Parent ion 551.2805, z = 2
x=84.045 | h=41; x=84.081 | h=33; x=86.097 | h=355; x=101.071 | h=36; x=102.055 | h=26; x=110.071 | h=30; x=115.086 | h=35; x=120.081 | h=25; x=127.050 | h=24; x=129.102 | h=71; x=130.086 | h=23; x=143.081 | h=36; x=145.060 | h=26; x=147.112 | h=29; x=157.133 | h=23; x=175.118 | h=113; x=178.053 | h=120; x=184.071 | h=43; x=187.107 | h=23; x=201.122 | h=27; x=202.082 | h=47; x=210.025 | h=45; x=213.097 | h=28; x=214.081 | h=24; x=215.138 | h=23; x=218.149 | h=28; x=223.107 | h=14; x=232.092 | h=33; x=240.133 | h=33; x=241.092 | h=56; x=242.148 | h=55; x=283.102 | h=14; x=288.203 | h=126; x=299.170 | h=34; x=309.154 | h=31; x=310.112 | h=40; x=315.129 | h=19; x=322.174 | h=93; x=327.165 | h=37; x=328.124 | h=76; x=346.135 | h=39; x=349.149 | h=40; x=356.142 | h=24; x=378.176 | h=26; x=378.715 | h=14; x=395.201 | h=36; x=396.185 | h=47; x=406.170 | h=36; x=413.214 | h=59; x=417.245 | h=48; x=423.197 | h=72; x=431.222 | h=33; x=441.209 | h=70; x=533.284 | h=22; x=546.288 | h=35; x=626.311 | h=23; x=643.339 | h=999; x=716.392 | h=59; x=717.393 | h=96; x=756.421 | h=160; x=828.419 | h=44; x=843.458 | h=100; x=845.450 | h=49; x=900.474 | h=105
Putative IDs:
#1 GGSGSLPEEIR | 0.99
PTMs: none
Molecular formula: C45H76N14O18
Mass error: +0.2 ppm
Share of listed intensity explained: 64%
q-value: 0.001
Organism: Amycolatopsis mediterranei
Neutral mass: 1100.546 Da
Peptide ends: one end was not made by the enzyme
Annotation: {"imm E-H2O": 84.045, "imm L/I": 86.097, "imm E": 102.055, "int. GS-H2O": 127.050, "int. GS": 145.060, "y1": 175.118, "b3-H2O": 184.071, "int. SL": 201.122, "b3": 202.082, "int. SGS-H2O": 214.081, "int. SGS": 232.092, "b4-H2O": 241.092, "y2": 288.203, "y5++": 322.174, "b5-H2O": 328.124, "b5": 346.135, "int. PEE": 356.142, "y6++": 378.715, "y3": 417.245, "b6-H2O": 441.209, "y4": 546.288, "y5-NH3": 626.311, "y5": 643.339, "y6": 756.421, "y7": 843.458, "y8": 900.474}

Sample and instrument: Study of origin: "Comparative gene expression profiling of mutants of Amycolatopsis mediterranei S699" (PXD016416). Biological source: Amycolatopsis mediterranei S699. Experimental condition: material: cells. The sample was digested using trypsin. Acquisition was done on Q Exactive.